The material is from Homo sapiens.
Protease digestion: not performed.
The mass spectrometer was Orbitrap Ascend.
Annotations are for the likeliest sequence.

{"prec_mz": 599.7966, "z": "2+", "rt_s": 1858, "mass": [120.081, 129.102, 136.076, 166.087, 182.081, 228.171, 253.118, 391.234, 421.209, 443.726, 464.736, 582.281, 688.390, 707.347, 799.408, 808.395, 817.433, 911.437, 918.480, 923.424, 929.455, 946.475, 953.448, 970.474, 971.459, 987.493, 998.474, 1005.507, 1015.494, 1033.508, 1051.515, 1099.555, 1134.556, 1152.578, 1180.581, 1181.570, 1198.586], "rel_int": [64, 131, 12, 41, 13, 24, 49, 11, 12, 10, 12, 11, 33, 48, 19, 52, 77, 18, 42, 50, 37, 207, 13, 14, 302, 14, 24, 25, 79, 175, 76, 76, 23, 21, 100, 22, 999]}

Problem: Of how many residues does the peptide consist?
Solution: Peptide length = 9 residues.

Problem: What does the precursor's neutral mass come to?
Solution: Result 1197.579 Da; calc: (m/z − 1.00728) × 2.

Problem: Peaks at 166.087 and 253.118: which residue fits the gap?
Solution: The spacing comes out at 87.031. That corresponds to serine (S), residue mass 87.032.

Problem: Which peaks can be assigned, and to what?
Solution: y1 +F at 166.087, y2 +S at 253.118, y7 at 923.424, y8 +K at 1051.515, b5 at 688.390, b6 +E at 817.433, b7 +E at 946.475, b8 +S at 1033.508, b7-NH3 at 929.455, b7-H2O^2 at 464.736, b8-H2O at 1015.494, a7 at 918.480, a8 at 1005.507, parent at 1198.586, immonium F at 120.081

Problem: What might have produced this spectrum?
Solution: FKRQQEESF (0.99)

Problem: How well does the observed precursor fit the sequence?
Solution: The calculated m/z comes out at 599.7962, for an error of +0.7 ppm.

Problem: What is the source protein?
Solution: tRNA-splicing endonuclease subunit Sen34 (TSEN34, Q9BSV6), residues 86 to 94.

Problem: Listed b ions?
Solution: b5, b6, b7 and b8.

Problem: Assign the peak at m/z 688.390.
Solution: Peak m/z 688.390 -> b5: the first 5 residues (FKRQQ), charge 1+.